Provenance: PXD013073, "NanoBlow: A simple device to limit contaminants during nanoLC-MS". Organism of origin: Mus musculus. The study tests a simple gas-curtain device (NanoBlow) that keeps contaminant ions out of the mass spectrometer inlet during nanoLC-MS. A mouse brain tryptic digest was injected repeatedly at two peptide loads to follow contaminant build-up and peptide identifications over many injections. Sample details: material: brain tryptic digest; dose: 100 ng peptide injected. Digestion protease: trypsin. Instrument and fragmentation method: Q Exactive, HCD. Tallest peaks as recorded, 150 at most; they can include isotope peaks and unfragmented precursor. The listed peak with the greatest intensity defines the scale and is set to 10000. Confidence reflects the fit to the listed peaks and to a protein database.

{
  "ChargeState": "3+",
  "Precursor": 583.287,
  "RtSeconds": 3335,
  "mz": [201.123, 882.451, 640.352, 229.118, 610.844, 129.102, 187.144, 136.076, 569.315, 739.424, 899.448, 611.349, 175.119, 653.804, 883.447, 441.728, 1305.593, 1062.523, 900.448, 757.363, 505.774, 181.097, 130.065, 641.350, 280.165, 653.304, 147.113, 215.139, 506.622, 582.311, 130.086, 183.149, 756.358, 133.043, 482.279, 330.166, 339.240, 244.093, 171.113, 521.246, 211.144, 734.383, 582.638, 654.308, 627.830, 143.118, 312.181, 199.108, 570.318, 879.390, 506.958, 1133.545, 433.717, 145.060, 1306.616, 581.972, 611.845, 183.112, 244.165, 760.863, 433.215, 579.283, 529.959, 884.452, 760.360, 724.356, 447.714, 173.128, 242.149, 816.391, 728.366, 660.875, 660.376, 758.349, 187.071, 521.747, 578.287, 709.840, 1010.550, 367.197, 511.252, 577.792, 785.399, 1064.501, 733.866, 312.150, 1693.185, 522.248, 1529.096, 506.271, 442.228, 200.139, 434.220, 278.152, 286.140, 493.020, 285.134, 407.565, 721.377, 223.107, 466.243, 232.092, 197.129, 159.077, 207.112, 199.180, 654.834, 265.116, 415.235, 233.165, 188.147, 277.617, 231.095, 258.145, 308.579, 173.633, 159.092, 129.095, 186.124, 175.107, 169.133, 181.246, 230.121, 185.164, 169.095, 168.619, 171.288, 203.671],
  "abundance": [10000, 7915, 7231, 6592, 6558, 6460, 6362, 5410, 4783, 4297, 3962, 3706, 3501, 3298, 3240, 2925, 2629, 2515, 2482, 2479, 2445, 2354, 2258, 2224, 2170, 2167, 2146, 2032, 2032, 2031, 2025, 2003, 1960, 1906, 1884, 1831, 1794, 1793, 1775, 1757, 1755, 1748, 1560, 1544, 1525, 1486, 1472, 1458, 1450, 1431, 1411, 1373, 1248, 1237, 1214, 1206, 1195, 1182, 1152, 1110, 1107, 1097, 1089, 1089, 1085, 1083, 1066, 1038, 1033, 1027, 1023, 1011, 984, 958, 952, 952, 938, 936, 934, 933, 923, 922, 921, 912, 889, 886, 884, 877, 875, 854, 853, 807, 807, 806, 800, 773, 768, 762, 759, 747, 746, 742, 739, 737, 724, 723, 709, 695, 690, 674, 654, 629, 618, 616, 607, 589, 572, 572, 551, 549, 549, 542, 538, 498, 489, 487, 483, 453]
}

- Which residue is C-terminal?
  Arginine, R.

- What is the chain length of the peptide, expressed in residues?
  Residues: 16.

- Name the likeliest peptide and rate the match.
  VETIGDAYC[Carbamidomethyl]VASGLHR 0.99

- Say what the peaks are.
  - y1, 175.119
- y2, 312.181
- y4, 482.279
- y5, 569.315
- y6, 640.352
- y7, 739.424
- y8, 899.448
- y9, 1062.523
- y10, 1133.545
- y12, 1305.593
- y12++, 653.304
- y13++, 709.840
- y14++, 760.360
- b2, 229.118
- b3, 330.166
- y15-NH3++, 816.391
- b3-H2O, 312.150
- a2, 201.123
- internal GDA, 244.093
- internal VAS, 258.145
- internal IGD, 286.140
- immonium C(cam), 133.043
- immonium Y, 136.076
- b2 isotope, 230.121
- y5 isotope, 570.318
- y6 isotope, 641.350
- y12++ isotope, 653.804
- y12++ 2nd isotope, 654.308
- y14++ isotope, 760.863
- y8 isotope, 900.448